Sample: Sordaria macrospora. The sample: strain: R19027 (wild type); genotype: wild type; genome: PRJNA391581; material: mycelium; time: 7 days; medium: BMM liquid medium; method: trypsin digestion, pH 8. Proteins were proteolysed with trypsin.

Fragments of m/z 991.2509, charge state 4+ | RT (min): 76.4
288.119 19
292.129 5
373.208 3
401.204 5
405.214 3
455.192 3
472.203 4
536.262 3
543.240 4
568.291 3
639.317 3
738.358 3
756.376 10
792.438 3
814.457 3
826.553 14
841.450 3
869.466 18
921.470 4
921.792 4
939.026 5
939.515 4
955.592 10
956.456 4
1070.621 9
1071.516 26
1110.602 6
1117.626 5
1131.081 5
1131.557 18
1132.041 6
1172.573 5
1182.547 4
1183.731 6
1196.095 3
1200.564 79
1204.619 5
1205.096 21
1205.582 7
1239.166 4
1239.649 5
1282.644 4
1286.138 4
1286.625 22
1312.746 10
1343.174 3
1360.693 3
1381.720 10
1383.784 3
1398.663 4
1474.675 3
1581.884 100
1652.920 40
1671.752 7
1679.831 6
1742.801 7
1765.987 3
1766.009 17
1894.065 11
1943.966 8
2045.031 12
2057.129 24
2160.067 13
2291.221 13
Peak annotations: 292.129 (internal YQ) | 405.214 (internal YQL) | 455.192 (internal YYQ) | 472.203 (internal PTSGE) | 536.262 (b9++) | 543.240 (internal PTSGEA) | 568.291 (b4+) | 738.358 (b6-H2O+) | 756.376 (b6+) | 826.553 (y7+) | 869.466 (b7+) | 921.470 (y25+++) | 939.026 (y17-NH3++) | 955.592 (y8+) | 1070.621 (y9+) | 1071.516 (b9+) | 1110.602 (y19++) | 1172.573 (a10+) | 1182.547 (b10-H2O+) | 1200.564 (b10+) | 1239.166 (y22++) | 1312.746 (y11+) | 1381.720 (y25++) | 1383.784 (y12+) | 1398.663 (b12+) | 1581.884 (y14+) | 1652.920 (y15+) | 1671.752 (b15+) | 1742.801 (b16+) | 1766.009 (y16+) | 1894.065 (y17+) | 2057.129 (y18+) | 2291.221 (y20+)
Peptide call: RPQWSTISDEPTSGEAYYQLAPTAELDEPLTVLKR
Posterior probability: 99%
Calculated mass: 3960.9745 Da; Precursor mass error: -0.0 ppm; Source protein: RAD50-interacting protein 1 (SMACR_03709, A0A8S9A0Y9); Organism: Sordaria macrospora; Precursor neutral mass: 3960.974 Da; Stretches of unproven order: R1-W4, S5-T6, S8-D9, P11-T12, G14-E15, P22-T23, E25-L26, P29-R35
Further peaks fit a co-eluting peptide: TGEIYFTDTTYGYVQDFRPETVIQK/3 at m/z 991.15, with 288.119 (b3+) | 401.204 (b4+) | 2045.031 (y17+) | 2160.067 (y18+)